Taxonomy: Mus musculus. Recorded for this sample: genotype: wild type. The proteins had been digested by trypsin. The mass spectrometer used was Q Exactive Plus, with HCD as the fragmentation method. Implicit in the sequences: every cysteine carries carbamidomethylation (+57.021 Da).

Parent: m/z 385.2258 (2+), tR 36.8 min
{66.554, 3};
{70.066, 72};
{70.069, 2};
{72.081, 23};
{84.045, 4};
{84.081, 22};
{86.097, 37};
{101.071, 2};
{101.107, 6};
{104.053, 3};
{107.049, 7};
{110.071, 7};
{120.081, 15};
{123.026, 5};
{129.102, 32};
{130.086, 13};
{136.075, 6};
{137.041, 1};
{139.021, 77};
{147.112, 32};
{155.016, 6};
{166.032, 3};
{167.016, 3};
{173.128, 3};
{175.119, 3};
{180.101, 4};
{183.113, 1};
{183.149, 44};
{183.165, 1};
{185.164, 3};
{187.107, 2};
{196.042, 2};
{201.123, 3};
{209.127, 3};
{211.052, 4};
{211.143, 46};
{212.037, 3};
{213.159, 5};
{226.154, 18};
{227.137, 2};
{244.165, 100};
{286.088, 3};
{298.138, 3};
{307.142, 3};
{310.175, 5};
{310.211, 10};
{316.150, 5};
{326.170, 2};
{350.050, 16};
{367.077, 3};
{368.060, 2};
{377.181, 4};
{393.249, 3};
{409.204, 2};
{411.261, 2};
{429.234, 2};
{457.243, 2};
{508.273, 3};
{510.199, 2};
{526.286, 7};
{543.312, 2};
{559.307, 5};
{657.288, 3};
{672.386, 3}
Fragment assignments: {"147.112": "y1 +K", "244.165": "y2 +P", "559.307": "y5 +VTD", "672.386": "y6 +L", "211.143": "b2 +PL", "310.211": "b3 +V", "411.261": "b4 +T", "526.286": "b5 +D", "129.102": "y1-H2O", "130.086": "y1-NH3", "226.154": "y2-H2O", "227.137": "y2-NH3", "393.249": "b4-H2O", "508.273": "b5-H2O", "183.149": "a2", "173.128": "int. VT-CO", "183.113": "int. VT-H2O", "185.164": "int. LV-CO", "201.123": "int. VT", "213.159": "int. LV", "298.138": "int. VTD-H2O", "316.150": "int. VTD", "429.234": "int. LVTD", "70.066": "Imm-P", "72.081": "Imm-V", "84.081": "Imm-K-NH3", "86.097": "Imm-L/I", "101.107": "Imm-K"}
Putative peptide: PLVTDPK
Confidence in the match: 0.98
Modifications: none; Monoisotopic mass: 768.4382 Da; Mass error: -1.4 ppm; Share of listed intensity explained: 70%; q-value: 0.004; Protein's organism: Mus musculus; Neutral mass: 768.437 Da